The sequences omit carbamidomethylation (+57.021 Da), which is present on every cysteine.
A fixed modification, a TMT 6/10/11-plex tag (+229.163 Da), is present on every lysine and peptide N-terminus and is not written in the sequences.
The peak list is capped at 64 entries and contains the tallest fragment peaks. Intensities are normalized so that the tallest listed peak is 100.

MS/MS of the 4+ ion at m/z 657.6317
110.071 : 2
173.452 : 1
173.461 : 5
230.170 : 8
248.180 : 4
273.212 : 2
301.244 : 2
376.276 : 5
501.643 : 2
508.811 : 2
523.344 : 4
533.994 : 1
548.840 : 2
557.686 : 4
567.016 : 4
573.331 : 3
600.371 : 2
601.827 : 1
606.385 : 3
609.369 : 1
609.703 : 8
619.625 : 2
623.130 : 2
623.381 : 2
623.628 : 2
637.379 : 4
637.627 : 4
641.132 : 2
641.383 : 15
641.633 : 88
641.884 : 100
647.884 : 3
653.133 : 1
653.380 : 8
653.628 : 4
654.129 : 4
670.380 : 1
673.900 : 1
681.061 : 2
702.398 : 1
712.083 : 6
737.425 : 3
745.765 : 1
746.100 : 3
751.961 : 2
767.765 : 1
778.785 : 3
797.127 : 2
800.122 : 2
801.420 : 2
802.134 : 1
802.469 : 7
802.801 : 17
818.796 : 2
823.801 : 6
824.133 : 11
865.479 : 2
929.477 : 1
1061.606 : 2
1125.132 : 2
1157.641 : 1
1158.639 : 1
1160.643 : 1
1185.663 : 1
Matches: {"VSKNEEKPVQMM(ox)FK": 0.85, "another sequence or form": 0.15}
Elemental formula: C106[13C]16H203N23[15N]4O31S2
Intensity explained: 64%
Bonds covered: 9 of 13
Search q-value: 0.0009
From protein: Serpin B6 (SERPINB6, P35237)
Protein's organism: Homo sapiens
Observed mass: 2626.498 Da
Residues whose order the peaks leave open: V1-E5
Identified fragments:
110.071 : 2 (unknown)
173.452 : 1 (unknown)
173.461 : 5 (unknown)
230.170 : 8 (whole tag)
248.180 : 4 (unknown)
273.212 : 2 (unknown)
301.244 : 2 (a1)
376.276 : 5 (y1)
501.643 : 2 (b7^3)
508.811 : 2 (b5^2)
523.344 : 4 (y2)
533.994 : 1 (b8^3)
548.840 : 2 (unknown)
557.686 : 4 (unknown)
567.016 : 4 (b9^3)
573.331 : 3 (b6^2)
600.371 : 2 (unknown)
601.827 : 1 (unknown)
606.385 : 3 (y3-CH4SO)
609.369 : 1 (unknown)
609.703 : 8 (b10^3)
619.625 : 2 (unknown)
623.130 : 2 (unknown)
623.381 : 2 (unknown)
623.628 : 2 (unknown)
637.379 : 4 (unknown)
637.627 : 4 (unknown)
641.132 : 2 (unknown)
641.383 : 15 (unknown)
641.633 : 88 (parent-CH4SO^4)
641.884 : 100 (parent-CH4SO^4+i)
647.884 : 3 (unknown)
653.133 : 1 (parent-H2O^4)
653.380 : 8 (b11^3)
653.628 : 4 (unknown)
654.129 : 4 (unknown)
670.380 : 1 (y3)
673.900 : 1 (unknown)
681.061 : 2 (unknown)
702.398 : 1 (b12^3)
712.083 : 6 (unknown)
737.425 : 3 (y4-CH4SO)
745.765 : 1 (unknown)
746.100 : 3 (unknown)
751.961 : 2 (b7^2)
767.765 : 1 (unknown)
778.785 : 3 (unknown)
797.127 : 2 (unknown)
800.122 : 2 (unknown)
801.420 : 2 (y4)
802.134 : 1 (unknown)
802.469 : 7 (unknown)
802.801 : 17 (unknown)
818.796 : 2 (unknown)
823.801 : 6 (unknown)
824.133 : 11 (unknown)
865.479 : 2 (y5-CH4SO)
929.477 : 1 (y5)
1061.606 : 2 (y7-CH4SO)
1125.132 : 2 (unknown)
1157.641 : 1 (unknown)
1158.639 : 1 (unknown)
1160.643 : 1 (unknown)
1185.663 : 1 (unknown)

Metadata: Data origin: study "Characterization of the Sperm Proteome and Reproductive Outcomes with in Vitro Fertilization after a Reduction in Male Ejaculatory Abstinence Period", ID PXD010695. Biological source: Homo sapiens. The sample: material: sperm from semen; clinical group: normal. enzyme=trypsin. Recorded with HCD fragmentation (instrument: Orbitrap Fusion).